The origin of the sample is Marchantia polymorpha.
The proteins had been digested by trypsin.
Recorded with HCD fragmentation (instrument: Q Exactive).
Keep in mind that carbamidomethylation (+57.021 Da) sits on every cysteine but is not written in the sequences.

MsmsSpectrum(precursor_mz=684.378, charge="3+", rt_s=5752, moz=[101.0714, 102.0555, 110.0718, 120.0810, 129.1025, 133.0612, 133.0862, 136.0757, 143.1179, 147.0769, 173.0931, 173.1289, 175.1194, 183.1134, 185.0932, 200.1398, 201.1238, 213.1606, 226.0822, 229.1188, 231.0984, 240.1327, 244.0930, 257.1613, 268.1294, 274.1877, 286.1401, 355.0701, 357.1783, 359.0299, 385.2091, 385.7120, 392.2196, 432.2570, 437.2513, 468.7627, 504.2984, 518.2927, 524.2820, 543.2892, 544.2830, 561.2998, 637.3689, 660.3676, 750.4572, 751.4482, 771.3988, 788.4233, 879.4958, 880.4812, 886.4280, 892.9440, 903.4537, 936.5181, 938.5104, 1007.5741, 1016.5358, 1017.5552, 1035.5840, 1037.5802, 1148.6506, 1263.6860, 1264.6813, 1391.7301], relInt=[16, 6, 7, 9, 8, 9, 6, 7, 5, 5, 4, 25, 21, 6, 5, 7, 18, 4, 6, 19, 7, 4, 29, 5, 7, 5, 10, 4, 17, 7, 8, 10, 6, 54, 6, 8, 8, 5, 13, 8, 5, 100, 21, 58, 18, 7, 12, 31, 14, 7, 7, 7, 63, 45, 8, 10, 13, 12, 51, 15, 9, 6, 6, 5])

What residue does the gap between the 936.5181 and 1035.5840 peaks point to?
A residue mass of 99.0684, that of valine (V), matches the observed gap of 99.0659.

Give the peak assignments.
101.0714 (imm Q), 102.0555 (imm E), 110.0718 (imm H), 173.1289 (a2), 175.1194 (y1), 183.1134 (b2-H2O), 201.1238 (b2), 213.1606 (int. VI), 229.1188 (int. ID), 244.0930 (int. DQ), 257.1613 (y2-NH3), 268.1294 (int. EGV-H2O), 274.1877 (y2), 286.1401 (int. EGV), 357.1783 (int. IDQ), 385.2091 (int. GVID), 385.7120 (y7-H2O++), 432.2570 (y4), 437.2513 (int. LSVH), 468.7627 (b9++), 518.2927 (b10++), 524.2820 (b5), 543.2892 (y5-H2O), 561.2998 (y5), 637.3689 (b6), 660.3676 (y6), 750.4572 (b7), 771.3988 (y7-NH3), 788.4233 (y7), 879.4958 (b8), 886.4280 (y8-NH3), 903.4537 (y8), 936.5181 (b9), 1016.5358 (y9), 1035.5840 (b10), 1263.6860 (b12), 1264.6813 (b12 isotope)

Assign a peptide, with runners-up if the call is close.
  SLSVHLIEGVIDQVEGTVR (confidence 99%)

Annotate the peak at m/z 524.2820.
The ion observed at m/z 524.2820 is b5. It represents the first 5 residues (SLSVH), charge 1+.

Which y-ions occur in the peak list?
y1, y2, y4, y5, y6, y7, y8 and y9.

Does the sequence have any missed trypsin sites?
The peptide contains none.

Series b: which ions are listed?
b2, b5, b6, b7, b8, b9, b10 and b12.